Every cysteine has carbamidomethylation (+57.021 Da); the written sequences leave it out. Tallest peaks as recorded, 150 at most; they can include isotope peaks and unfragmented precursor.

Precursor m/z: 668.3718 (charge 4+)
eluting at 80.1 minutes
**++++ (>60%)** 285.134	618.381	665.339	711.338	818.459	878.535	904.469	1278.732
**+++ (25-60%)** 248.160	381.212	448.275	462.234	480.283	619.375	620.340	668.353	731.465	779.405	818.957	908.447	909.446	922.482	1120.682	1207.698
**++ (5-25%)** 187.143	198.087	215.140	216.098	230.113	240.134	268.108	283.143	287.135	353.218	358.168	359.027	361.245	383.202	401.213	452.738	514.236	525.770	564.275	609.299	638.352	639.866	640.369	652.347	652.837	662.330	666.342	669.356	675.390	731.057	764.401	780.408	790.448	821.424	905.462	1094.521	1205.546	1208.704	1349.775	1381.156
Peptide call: FHPPSVVGTLGSAAAASK(+114.04)FLGLSLTK
How sure: firm
Mods: a diglycine remnant of ubiquitin on K18 | Theoretical neutral mass: 2669.4541 Da | Backbone bonds with an ion: 16 of 25 | Source protein: Cis-aconitate decarboxylase (Acod1, P54987) | Position in protein: 158-183 | Organism: Mus musculus | Neutral mass: 2669.458 Da
Fragment annotation:
187.143,int(TL-CO)
198.087,int(GSA-H2O)
215.140,int(TL)
216.098,int(GSA)
230.113,int(SAA)
248.160,y(2)
285.134,b(2)
287.135,int(GSAA)
361.245,y(3)
381.212,int(PPSV)
383.202,int(ASK(+114.04)-H2O)
401.213,int(ASK(+114.04))
448.275,y(4)
452.738,b(9)-H2O 2+
480.283,int(PPSVV)
618.381,y(6)
639.866,y(11) 2+
640.369,y(11) 2+ isotope
652.347,b(14)-H2O 2+
665.339,b(6)
666.342,b(6) isotope
675.390,y(12) 2+
731.465,y(7)
764.401,b(7)
818.459,y(16) 2+
818.957,y(16) 2+ isotope
821.424,b(8)
878.535,y(8)
904.469,b(9)-H2O
922.482,b(9)
1120.682,y(9)
1207.698,y(10)
1208.704,y(10) isotope
1278.732,y(11)
1349.775,y(12)

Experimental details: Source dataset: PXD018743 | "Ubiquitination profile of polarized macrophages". organism=Mus musculus. Sample details: material: macrophages; treatment: lipopolysaccharide; extract: K-ε-GG ubiquitin remnant peptide enrichment. Digestion of the proteins employed trypsin. The instrument in this experiment was Q Exactive; ions were fragmented by HCD.